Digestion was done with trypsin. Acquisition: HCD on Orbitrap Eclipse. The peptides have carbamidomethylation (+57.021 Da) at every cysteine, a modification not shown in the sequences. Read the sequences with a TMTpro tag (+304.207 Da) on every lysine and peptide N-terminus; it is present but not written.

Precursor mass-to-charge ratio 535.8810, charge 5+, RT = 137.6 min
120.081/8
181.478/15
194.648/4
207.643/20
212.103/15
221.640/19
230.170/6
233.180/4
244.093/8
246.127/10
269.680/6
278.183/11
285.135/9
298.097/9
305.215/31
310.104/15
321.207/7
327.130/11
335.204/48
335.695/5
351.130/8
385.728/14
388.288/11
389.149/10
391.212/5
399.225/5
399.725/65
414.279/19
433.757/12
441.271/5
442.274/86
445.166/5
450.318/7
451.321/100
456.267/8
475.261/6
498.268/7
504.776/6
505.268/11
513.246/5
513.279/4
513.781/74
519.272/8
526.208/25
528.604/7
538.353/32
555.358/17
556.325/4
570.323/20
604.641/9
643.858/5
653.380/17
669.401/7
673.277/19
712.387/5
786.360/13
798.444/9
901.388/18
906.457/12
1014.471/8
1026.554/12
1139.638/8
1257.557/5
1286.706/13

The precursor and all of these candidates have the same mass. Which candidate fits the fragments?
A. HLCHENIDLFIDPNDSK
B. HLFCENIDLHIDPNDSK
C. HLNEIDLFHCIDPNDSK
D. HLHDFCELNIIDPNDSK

C, that is, HLNEIDLFHCIDPNDSK.

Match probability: 99%
Peak identities:
120.081,immonium F
212.103,int(PN)
221.640,b1 2+
244.093,int(NE)
269.680,y2 2+
278.183,b2 2+
285.135,int(FH)
298.097,int(HC)
305.215,tag ion
327.130,int(DPN)
335.204,b3 2+
389.149,int(CID)
391.212,b4-NH3 2+
399.725,b4 2+
414.279,a1
442.274,b1
445.166,int(FHC)
451.321,y1
456.267,b5 2+
475.261,b9 3+
504.776,b6-H2O 2+
505.268,b6-NH3 2+
513.246,int(DLFH)
513.781,b6 2+
526.208,int(HCID)
528.604,b10 3+
538.353,y2
555.358,b2
570.323,b7 2+
604.641,b12 3+
643.858,b8 2+
653.380,y3
669.401,b3
712.387,b9 2+
798.444,b4
906.457,b12 2+
1026.554,b6
1139.638,b7
1286.706,b8